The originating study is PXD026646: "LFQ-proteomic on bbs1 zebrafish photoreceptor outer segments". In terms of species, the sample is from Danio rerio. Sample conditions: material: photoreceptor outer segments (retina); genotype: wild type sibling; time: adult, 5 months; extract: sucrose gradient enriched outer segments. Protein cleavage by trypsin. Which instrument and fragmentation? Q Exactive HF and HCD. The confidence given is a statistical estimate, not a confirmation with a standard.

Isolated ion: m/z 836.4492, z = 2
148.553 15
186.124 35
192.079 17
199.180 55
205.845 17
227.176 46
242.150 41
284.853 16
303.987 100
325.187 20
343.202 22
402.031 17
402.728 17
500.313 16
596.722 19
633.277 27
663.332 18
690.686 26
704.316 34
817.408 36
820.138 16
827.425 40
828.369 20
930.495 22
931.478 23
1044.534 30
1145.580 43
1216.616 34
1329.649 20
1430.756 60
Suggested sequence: LQTLATNLLAADNADK
Assignment confidence: secure, 99%
Monoisotopic mass: 1670.8839 Da
Mass error: -0.0 ppm
Matched intensity: 52%
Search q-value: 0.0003
Protein's organism: Danio rerio
Precursor neutral mass: 1670.884 Da
Peak annotations:
m/z 199.180: internal-LL-28
m/z 227.176: internal-LL
m/z 242.150: b2
m/z 325.187: b3-18
m/z 343.202: b3
m/z 633.277: y6
m/z 704.316: y7
m/z 817.408: y8
m/z 930.495: y9
m/z 1044.534: y10
m/z 1145.580: y11
m/z 1216.616: y12
m/z 1430.756: y14